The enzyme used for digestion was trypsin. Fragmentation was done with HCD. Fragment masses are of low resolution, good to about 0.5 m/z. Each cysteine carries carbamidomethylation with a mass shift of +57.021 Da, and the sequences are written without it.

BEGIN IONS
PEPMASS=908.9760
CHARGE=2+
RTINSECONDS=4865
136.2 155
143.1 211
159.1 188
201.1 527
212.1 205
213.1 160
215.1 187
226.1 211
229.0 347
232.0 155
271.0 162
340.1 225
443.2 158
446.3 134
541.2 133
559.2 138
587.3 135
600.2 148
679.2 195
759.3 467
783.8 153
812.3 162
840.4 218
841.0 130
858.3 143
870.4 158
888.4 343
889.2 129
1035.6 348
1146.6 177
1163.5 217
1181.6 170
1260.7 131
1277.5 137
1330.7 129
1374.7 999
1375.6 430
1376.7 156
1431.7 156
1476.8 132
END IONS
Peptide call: DIITPNQFEAELLTGR - confident
Molecular formula: C80H129N21O27
Intensity explained: 57%
Backbone bonds with an ion: 10 of 15
Observed mass: 1815.937 Da
Specificity: one end was not made by the enzyme
Peak labels: 232.0 y2, 446.3 y4, 559.2 y5, 759.3 y7, 888.4 y8, 1035.6 y9, 1163.5 y10, 1277.5 y11, 1374.7 y12, 229.0 b2, 443.2 b4, 215.1 y2-NH3, 870.4 y8-H2O, 1146.6 y10-NH3, 201.1 a2, 889.2 y8 isotope, 1375.6 y12 isotope